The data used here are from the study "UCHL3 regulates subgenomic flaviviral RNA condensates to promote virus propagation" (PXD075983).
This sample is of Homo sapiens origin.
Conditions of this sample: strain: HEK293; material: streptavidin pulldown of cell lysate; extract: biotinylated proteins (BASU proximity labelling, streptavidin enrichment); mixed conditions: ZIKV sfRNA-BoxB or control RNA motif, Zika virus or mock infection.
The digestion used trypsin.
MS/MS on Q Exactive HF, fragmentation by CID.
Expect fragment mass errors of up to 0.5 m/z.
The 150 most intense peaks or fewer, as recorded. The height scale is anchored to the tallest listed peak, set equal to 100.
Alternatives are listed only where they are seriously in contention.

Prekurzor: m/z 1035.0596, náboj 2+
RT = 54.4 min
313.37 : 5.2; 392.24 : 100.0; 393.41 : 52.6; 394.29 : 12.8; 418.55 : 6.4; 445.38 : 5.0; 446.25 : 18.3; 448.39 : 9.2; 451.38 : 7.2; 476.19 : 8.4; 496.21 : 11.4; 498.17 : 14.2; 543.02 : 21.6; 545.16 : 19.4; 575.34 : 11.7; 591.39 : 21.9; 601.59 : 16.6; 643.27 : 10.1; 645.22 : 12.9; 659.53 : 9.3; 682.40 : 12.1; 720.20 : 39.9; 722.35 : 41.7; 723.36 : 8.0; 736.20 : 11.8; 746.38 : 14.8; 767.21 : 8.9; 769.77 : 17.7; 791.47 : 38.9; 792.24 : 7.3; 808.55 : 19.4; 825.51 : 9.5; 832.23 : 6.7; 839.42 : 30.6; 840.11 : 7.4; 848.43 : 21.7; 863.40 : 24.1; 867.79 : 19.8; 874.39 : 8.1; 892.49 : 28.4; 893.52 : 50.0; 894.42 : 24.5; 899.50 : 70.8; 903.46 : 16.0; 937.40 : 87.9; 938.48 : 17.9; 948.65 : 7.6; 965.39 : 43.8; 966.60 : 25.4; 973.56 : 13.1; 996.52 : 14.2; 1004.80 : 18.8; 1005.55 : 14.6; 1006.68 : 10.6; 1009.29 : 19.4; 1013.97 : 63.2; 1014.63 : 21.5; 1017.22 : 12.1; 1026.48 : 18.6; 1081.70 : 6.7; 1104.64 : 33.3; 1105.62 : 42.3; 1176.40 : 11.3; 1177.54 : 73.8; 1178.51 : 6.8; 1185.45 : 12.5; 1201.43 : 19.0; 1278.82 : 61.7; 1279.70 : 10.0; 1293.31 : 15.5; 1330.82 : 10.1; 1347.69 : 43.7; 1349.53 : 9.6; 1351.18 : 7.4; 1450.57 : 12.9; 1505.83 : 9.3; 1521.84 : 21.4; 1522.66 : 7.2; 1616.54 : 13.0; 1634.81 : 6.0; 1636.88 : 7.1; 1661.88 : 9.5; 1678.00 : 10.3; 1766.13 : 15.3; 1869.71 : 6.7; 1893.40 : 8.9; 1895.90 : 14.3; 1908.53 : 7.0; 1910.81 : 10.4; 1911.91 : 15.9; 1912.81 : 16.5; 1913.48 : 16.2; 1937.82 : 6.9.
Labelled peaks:
mz,ion
418.55,b(1)
451.38,y(1)
591.39,a(3)
720.20,b(4)
722.35,y(3)
723.36,y(3) 13C
791.47,b(5)
874.39,b(6)-H2O
892.49,b(6)
948.65,y(5)-NH3
965.39,y(5)
1104.64,b(8)
1177.54,y(7)
1178.51,y(7) 13C
1278.82,y(8)
1279.70,y(8) 13C
1347.69,b(10)
1349.53,y(9)
1450.57,y(10)
1634.81,y(12)-NH3
Sequences that fit: {"(+304.21)-INSTATPDQDRDK(+304.21)": "99%"}
Molecular formula: C74[13C]14H147N21[15N]4O31 | Theoretical neutral mass: 2068.1046 Da | Matched intensity: 27% | Backbone bonds with an ion: 8 of 12 | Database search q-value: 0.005 | Neutral mass: 2068.105 Da | Stretches of unproven order: N2-S3, P7-D8, Q9-D10, R11-D12